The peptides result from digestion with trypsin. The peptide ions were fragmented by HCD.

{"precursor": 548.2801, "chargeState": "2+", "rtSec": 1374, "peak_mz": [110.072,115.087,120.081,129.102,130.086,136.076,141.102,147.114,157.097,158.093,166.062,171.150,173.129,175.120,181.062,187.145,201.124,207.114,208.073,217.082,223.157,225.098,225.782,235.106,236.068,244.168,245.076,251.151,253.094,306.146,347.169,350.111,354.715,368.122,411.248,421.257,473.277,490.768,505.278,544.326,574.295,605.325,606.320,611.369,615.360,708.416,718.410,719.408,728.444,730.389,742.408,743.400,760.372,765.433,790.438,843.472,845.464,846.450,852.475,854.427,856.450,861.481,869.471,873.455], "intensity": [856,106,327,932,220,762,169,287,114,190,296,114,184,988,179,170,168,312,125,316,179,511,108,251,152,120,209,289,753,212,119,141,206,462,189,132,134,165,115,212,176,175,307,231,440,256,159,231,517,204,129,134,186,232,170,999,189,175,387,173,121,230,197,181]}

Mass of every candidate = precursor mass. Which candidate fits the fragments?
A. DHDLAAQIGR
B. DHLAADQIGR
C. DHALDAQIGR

Option A: DHDLAAQIGR. Count of matched b and y ions: 8 for A, 6 for B and 6 for C.

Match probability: 99%
Fragment assignments: immonium H at 110.072; y1-NH3+ at 158.093; y1+ at 175.120; a2+ at 225.098; b2+ at 253.094; b3-H2O+ at 350.111; b3+ at 368.122; y9++ at 490.768; y5+ at 544.326; y6+ at 615.360; y7+ at 728.444; y8+ at 843.472